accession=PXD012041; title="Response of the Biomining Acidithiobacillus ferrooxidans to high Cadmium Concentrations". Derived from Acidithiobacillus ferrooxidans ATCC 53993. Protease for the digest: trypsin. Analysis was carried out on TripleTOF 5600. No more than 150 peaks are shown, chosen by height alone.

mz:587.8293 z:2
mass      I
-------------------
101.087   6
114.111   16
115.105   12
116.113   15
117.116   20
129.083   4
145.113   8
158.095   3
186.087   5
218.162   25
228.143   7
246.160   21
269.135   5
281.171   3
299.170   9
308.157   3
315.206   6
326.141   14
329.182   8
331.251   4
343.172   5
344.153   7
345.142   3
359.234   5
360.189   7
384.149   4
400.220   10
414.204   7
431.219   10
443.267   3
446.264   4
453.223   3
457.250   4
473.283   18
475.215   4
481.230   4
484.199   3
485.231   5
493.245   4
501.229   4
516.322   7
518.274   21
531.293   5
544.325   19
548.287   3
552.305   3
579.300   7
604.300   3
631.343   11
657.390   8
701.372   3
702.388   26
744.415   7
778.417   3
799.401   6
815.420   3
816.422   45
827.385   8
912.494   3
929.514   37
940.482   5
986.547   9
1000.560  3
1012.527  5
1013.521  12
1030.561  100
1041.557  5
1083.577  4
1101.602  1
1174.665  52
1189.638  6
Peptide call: (+144.10)-TINAISAGQR
P(correct): 99%
Elemental formula: C46[13C]3H87N16[15N]O16
Calculated mass: 1173.6588 Da
Precursor error: -12.5 ppm
Intensity explained: 55%
Cleavages seen: 6 of 9
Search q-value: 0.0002
Organism: Acidithiobacillus ferrooxidans
Observed mass: 1173.644 Da
Stretches of unproven order: S6-Q9
Peak annotations: 114.111 is reporter ion, 115.105 is reporter ion, 116.113 is reporter ion, 117.116 is reporter ion, 158.095 is y1-NH3, 218.162 is a1, 246.160 is b1, 299.170 is int(INA), 329.182 is int(ISAG), 331.251 is a2, 343.172 is y3-NH3, 344.153 is int(SAGQ), 359.234 is b2, 414.204 is y4-NH3, 473.283 is b3, 516.322 is a4, 518.274 is y5, 544.325 is b4, 631.343 is y6, 702.388 is y7, 799.401 is y8-NH3, 816.422 is y8, 912.494 is y9-NH3, 929.514 is y9, 1000.560 is b9, 1174.665 is p